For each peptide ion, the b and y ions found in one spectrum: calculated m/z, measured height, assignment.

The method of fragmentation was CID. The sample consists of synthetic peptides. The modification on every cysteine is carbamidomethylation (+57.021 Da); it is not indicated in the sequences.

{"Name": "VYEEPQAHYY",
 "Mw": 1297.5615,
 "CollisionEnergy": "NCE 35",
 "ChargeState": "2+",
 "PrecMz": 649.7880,
 "mass_to_charge": [263.1390,345.1445,389.6796,392.1816,482.2034,518.7222,521.2242,553.2405,559.2511,600.2538,618.2770,681.2991,746.3356,778.3519,817.3727,907.3945,954.4316,1036.4370,1117.4949,1199.5004],
 "y": [32,4,11,15,8,5,35,8,10,20,2,3,4,100,5,36,5,73,4,4],
 "ann": ["b2+","y2+","y6++","b3+","y3+","y8++","b4+","y4+","b9++","y9++","b5+","y5+","b6+","y6+","b7+","y7+","b8+","y8+","b9+","y9+"]}

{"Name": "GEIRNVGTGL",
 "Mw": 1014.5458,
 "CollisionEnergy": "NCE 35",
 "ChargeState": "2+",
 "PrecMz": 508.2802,
 "mass_to_charge": [187.0713,189.1234,290.1711,300.1554,347.1925,414.2221,415.2481,442.7329,446.2609,456.2565,560.3038,570.2994,669.3679,716.4050,726.3893,827.4370,829.4890,884.4584],
 "y": [7,42,20,4,38,11,22,58,11,11,9,13,100,22,38,82,16,22],
 "ann": ["b2+","y2+","y3+","b3+","y4+","b8++","y8++","b9++","y5+","b4+","y6+","b5+","b6+","y7+","b7+","b8+","y8+","b9+"]}

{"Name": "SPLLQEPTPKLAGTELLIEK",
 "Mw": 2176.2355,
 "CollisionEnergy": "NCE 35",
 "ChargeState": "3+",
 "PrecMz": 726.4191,
 "mass_to_charge": [276.1554,298.1761,372.7287,389.2395,411.2602,423.2526,502.3235,539.3188,543.8239,546.3084,602.8505,607.8714,615.4076,638.3690,656.3978,666.8797,668.3614,706.9216,717.4036,744.4502,755.4480,765.4141,781.9249,819.9693,838.4669,845.4979,866.4618,883.9985,895.0089,902.5193,940.5406,951.5510,963.5146,973.5565,997.0826,1016.0723,1045.6090,1086.6405,1091.6095,1311.7882],
 "y": [4,18,2,5,22,3,2,15,2,3,11,3,5,18,20,8,29,7,32,5,55,5,4,34,7,7,20,100,9,27,68,11,1,17,49,3,3,6,4,1],
 "ann": ["y2+","b3+","y6++","y3+","b4+","y7++","y4+","b5+","y10++","b10++","b11++","y11++","y5+","b12++","y12++","b13++","b6+","y13++","b14++","y6+","y14++","b7+","b15++","y15++","b16++","y7+","b8+","y16++","b17++","y8+","y17++","b18++","b9+","y9+","y18++","b19++","y19++","y10+","b10+","y12+"]}

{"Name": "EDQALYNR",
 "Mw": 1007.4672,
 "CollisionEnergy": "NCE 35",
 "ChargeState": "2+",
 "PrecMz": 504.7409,
 "mass_to_charge": [175.1190,245.0768,283.1583,289.1619,373.1354,382.7061,440.2196,444.1725,452.2252,557.2566,565.3093,636.3464,720.3199,764.4050,834.3629],
 "y": [5,2,1,28,7,6,2,6,100,10,34,23,4,5,2],
 "ann": ["y1+","b2+","y4++","y2+","b3+","y6++","y7++","b4+","y3+","b5+","y4+","y5+","b6+","y6+","b7+"]}

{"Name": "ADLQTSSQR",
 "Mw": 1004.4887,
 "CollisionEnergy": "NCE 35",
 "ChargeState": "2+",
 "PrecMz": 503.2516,
 "mass_to_charge": [175.1190,187.0713,300.1554,303.1775,353.6776,390.2096,410.2196,428.2140,467.7331,477.2416,529.2617,578.2892,616.2937,703.3257,706.3478,819.4319,831.3843],
 "y": [24,24,24,16,8,36,100,32,32,76,20,96,16,8,44,12,16],
 "ann": ["y1+","b2+","b3+","y2+","y6++","y3+","y7++","b4+","y8++","y4+","b5+","y5+","b6+","b7+","y6+","y7+","b8+"]}

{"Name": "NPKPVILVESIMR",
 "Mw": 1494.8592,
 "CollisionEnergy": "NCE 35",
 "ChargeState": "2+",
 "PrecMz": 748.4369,
 "mass_to_charge": [306.1594,340.1979,506.2755,536.3191,578.8416,635.3181,642.8890,649.4032,661.3810,691.4154,734.3865,762.4872,847.4706,861.5557,960.5547,990.5983,1059.6230,1156.6758,1284.7708],
 "y": [7,3,4,1,4,4,100,3,2,8,6,1,7,2,5,2,4,77,3],
 "ann": ["y2+","b3+","y4+","b5+","y10++","y5+","y11++","b6+","b12++","y12++","y6+","b7+","y7+","b8+","y8+","b9+","y9+","y10+","y11+"]}

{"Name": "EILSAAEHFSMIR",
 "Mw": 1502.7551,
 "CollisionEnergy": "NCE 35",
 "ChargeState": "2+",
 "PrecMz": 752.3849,
 "mass_to_charge": [243.1339,288.2030,356.2180,395.7051,419.2435,426.2165,443.2500,460.2263,495.7449,499.7507,506.2755,514.2871,531.2635,543.2667,574.7795,585.3243,608.7870,631.3215,653.3439,665.3290,687.8635,714.3668,790.4028,851.4258,919.4454,990.4825,998.4942,1061.5197,1085.5262,1148.5518,1216.5667,1261.6357,1329.6508,1374.7198],
 "y": [7,6,6,6,10,2,4,4,6,1,44,5,15,1,75,8,1,87,63,4,15,17,89,23,76,100,29,51,10,62,5,26,18,1],
 "ann": ["b2+","y2+","b3+","y6++","y3+","b8++","b4+","y7++","y8++","b9++","y4+","b5+","y9++","b10++","y10++","b6+","b11++","y11++","y5+","b12++","y12++","b7+","y6+","b8+","y7+","y8+","b9+","y9+","b10+","y10+","b11+","y11+","b12+","y12+"]}

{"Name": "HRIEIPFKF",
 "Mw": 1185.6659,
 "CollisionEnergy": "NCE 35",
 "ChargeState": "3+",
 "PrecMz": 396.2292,
 "mass_to_charge": [147.5873,166.0863,204.1293,268.6506,269.6548,294.1812,325.1927,326.1969,373.7190,390.7182,441.2496,447.2602,511.3007,525.3107,536.2939,538.3024,649.3780,651.3865,746.4308,893.5131],
 "y": [3,55,2,47,43,17,64,4,85,100,5,60,78,6,26,61,54,9,2,26],
 "ann": ["b2++","y1+","b3++","b4++","y4++","y2+","b5++","y5++","b6++","y6++","y3+","y7++","b8++","y8++","b4+","y4+","b5+","y5+","b6+","y7+"]}

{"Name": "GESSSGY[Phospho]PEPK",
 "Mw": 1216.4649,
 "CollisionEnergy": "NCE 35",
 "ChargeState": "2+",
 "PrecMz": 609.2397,
 "mass_to_charge": [187.0713,244.1656,274.1034,361.1354,373.2082,385.6597,429.1757,448.1674,470.2609,472.6917,505.1889,516.2077,580.7290,713.2906,748.2186,770.3121,845.2713,857.3441,944.3761,974.3139,1031.4081,1071.3667],
 "y": [9,18,16,5,1,2,9,12,100,9,4,97,3,24,34,84,1,65,36,21,33,2],
 "ann": ["b2+","y2+","b3+","b4+","y3+","y6++","y7++","b5+","y4+","y8++","b6+","y9++","y10++","y5+","b7+","y6+","b8+","y7+","y8+","b9+","y9+","b10+"]}

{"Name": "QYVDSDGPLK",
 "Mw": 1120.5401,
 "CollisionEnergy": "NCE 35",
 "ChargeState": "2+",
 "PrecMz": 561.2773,
 "mass_to_charge": [260.1969,292.1292,357.2496,391.1976,414.2711,415.7163,497.2480,506.2245,529.2980,616.3301,708.2835,731.3570,765.3050,830.4254,975.4418],
 "y": [2,8,7,12,31,33,2,2,28,48,5,100,2,37,2],
 "ann": ["y2+","b2+","y3+","b3+","y4+","y8++","y9++","b4+","y5+","y6+","b6+","y7+","b7+","y8+","b9+"]}

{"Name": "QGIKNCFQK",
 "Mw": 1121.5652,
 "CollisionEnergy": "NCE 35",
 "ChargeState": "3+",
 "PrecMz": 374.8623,
 "mass_to_charge": [348.6603,412.7078,422.2398,424.7078,469.2498,497.7606],
 "y": [50,100,50,50,25,25],
 "ann": ["y5++","y6++","y3+","b7++","y7++","y8++"]}

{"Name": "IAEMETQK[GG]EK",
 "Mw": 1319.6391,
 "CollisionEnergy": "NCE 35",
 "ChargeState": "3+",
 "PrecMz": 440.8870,
 "mass_to_charge": [147.1128,185.1284,259.6503,276.1554,314.1711,323.6796,374.2034,445.2115,504.2449,518.2933,523.2527,568.7662,574.2542,587.7740,604.2848,646.3519,675.3018,747.3995,803.3604,876.4421],
 "y": [2,18,2,7,5,5,15,1,14,22,3,48,10,3,100,6,2,4,1,2],
 "ann": ["y1+","b2+","y3++","y2+","b3+","y4++","y5++","b4+","y7++","y3+","b8++","y8++","b5+","b9++","y9++","y4+","b6+","y5+","b7+","y6+"]}

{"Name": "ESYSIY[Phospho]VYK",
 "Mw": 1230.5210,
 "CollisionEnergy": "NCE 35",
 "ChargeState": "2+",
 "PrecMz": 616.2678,
 "mass_to_charge": [217.0819,310.1761,380.1452,409.2445,426.6988,467.1772,508.2304,551.7465,580.2613,652.2742,765.3583,823.2910,852.3903,922.3594,1015.4536,1085.4227,1102.4856],
 "y": [2,16,2,14,7,2,27,5,8,100,29,1,68,2,7,5,1],
 "ann": ["b2+","y2+","b3+","y3+","y6++","b4+","y7++","y8++","b5+","y4+","y5+","b6+","y6+","b7+","y7+","b8+","y8+"]}